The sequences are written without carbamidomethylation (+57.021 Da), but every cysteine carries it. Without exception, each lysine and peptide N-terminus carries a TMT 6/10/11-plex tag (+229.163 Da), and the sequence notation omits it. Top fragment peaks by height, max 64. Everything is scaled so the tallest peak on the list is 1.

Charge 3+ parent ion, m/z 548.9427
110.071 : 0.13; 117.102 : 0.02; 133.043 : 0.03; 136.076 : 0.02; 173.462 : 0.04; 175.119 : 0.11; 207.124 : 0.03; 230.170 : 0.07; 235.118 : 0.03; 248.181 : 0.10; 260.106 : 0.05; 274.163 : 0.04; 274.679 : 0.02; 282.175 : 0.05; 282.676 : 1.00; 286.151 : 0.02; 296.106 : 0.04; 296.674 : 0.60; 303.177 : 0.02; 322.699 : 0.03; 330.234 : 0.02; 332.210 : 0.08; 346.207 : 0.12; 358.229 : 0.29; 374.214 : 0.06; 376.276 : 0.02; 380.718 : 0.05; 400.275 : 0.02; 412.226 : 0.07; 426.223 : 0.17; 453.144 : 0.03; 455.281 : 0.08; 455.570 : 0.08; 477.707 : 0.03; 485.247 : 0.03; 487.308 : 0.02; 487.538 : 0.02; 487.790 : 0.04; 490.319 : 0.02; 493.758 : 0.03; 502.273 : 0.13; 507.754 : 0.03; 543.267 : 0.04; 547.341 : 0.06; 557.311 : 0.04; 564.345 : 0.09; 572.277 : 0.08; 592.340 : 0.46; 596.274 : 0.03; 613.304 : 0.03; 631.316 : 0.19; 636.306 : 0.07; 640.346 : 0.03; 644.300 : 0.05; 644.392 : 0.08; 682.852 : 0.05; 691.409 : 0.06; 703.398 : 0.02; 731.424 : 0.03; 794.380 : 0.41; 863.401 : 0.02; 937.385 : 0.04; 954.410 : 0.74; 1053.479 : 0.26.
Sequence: QPHVCYEQAQR (prob. 0.99)
PTMs: only the fixed ones
Molecular formula: C67[13C]4H110N21[15N]O21S
Calculated monoisotopic mass: 1643.8041 Da
Intensity explained: 68%
Bond coverage: 10 of 10
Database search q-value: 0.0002
Organism: Homo sapiens
Neutral mass: 1643.806 Da
Residues whose order the peaks leave open: none
Fragment matches: 110.071 imm. H; 133.043 imm. C(cam); 136.076 imm. Y; 175.119 y1; 207.124 internal-PH-CO; 230.170 intact tag; 235.118 internal-PH; 260.106 internal-VC; 286.151 y2-NH3; 296.674 b3(2+); 303.177 y2; 330.234 a1; 346.207 b4(2+); 358.229 b1; 374.214 y3; 426.223 b5(2+); 453.144 internal-CYE; 455.281 b2; 477.707 y7(2+); 485.247 y4-NH3; 502.273 y4; 507.754 b6(2+); 543.267 precursor-NH3(3+); 564.345 a3; 572.277 b7(2+); 592.340 b3; 613.304 y5-H2O; 631.316 y5; 636.306 b8(2+); 644.300 y10(2+); 691.409 b4; 794.380 y6; 937.385 y7-NH3; 954.410 y7; 1053.479 y8

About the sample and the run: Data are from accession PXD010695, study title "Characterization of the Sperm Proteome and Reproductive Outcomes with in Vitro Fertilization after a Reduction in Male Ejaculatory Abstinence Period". The sample comes from Homo sapiens. Recorded for this sample: material: sperm from semen; clinical group: normal. The sample was digested using trypsin. Mass spectrometer Orbitrap Fusion, fragmentation HCD.